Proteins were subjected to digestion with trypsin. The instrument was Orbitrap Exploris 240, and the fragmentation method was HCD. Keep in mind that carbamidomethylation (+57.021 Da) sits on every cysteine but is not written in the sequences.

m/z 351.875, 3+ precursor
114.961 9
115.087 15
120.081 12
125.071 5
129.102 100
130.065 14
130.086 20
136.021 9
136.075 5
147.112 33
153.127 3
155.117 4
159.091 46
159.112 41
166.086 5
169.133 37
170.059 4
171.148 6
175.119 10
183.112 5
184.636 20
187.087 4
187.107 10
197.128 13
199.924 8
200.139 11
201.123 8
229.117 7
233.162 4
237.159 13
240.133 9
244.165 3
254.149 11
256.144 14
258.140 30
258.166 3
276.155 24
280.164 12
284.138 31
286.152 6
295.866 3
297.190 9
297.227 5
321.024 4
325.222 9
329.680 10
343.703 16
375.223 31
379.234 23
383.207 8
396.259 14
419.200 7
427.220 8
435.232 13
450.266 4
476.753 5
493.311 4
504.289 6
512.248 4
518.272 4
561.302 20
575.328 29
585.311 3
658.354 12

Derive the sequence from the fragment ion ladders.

A precursor at m/z 351.875 with charge 3+ means a neutral mass of 1052.603 Da.

We read the y series from the C-terminus, starting from water plus a proton (19.018):
y1 147.112: +128.094 = K
y2 276.155: +129.043 = E
y3 375.223: +99.068 = V
y4 561.302: +186.079 = W
y5 658.354: +97.052 = P
From the last y ion to the intact peptide (MH+): 395.26 = unidentified residues

In the b series, reading runs from the N-terminus and begins at a proton (1.007):
b2 200.139: +199.132 = tentatively A + K, order unknown
b3 297.190: +97.051 = P
b4 396.259: +99.069 = V
b5 493.311: +97.052 = P

These singly charged ions give only part of the sequence: [199.132 Da]PVPWVEK.

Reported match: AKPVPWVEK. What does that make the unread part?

- AK: calculated 199.132, observed 199.132
The whole peptide comes to 1052.602 Da, against 1052.603 measured.

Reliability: 0.99
Annotation:
147.112 y_1
276.155 y_2
375.223 y_3
561.302 y_4
658.354 y_5
329.680 y_5 2+
200.139 b_2
297.190 b_3
396.259 b_4
493.311 b_5
129.102 y_1-H2O
130.086 y_1-NH3
258.140 y_2-H2O
183.112 b_2-NH3
280.164 b_3-NH3
379.234 b_4-NH3
325.222 int KPV
383.207 int VPW
512.248 int PWVE
159.091 Imm-W